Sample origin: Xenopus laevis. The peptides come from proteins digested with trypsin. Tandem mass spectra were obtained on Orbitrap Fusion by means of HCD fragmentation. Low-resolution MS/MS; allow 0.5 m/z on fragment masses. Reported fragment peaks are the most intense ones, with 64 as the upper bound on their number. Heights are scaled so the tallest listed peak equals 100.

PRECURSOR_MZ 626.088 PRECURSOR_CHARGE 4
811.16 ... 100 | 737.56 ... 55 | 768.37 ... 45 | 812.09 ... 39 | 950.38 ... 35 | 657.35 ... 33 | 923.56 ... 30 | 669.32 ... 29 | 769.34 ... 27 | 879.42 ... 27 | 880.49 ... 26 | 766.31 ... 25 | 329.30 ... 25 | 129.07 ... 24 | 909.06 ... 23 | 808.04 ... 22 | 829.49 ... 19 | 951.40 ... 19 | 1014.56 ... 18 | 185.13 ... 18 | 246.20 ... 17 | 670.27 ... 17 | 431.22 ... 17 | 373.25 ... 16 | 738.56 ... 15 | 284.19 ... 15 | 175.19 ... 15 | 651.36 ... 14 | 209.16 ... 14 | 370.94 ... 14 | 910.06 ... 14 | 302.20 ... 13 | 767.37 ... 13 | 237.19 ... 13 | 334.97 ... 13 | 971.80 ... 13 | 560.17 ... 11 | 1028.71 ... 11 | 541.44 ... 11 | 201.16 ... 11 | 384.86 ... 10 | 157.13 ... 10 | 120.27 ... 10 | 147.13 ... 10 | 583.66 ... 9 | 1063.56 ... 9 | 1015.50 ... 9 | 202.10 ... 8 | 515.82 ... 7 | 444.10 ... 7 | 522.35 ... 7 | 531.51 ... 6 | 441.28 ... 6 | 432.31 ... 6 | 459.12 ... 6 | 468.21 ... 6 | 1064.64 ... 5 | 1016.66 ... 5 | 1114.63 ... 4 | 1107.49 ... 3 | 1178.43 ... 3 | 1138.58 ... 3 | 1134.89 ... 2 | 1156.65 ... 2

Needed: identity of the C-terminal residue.
It is arginine (R).

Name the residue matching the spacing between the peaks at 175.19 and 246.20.
The observed gap, 71.01, agrees with the residue mass of alanine (A), 71.04.

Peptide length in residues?
The peptide is 22 residues long.

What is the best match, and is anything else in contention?
TQRPADVIFSTIREMVPEKGAR (99%)

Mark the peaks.
y1-H2O = 157.13, y1 = 175.19, y2 = 246.20, y6²⁺ = 329.30, b7²⁺ = 384.86, y4 = 431.22, y4 13C = 432.31, b8²⁺ = 441.28, y5 = 560.17, b6-H2O = 651.36, y6 = 657.35, b6 = 669.32, y13²⁺ = 737.56, b7 = 768.37, b7 13C = 769.34, b14²⁺ = 808.04, y14²⁺ = 811.16, b17²⁺ = 971.80

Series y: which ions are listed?
y1, y2, y4, y5, y6, y13 and y14.

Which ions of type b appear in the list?
b6, b7, b8, b14 and b17.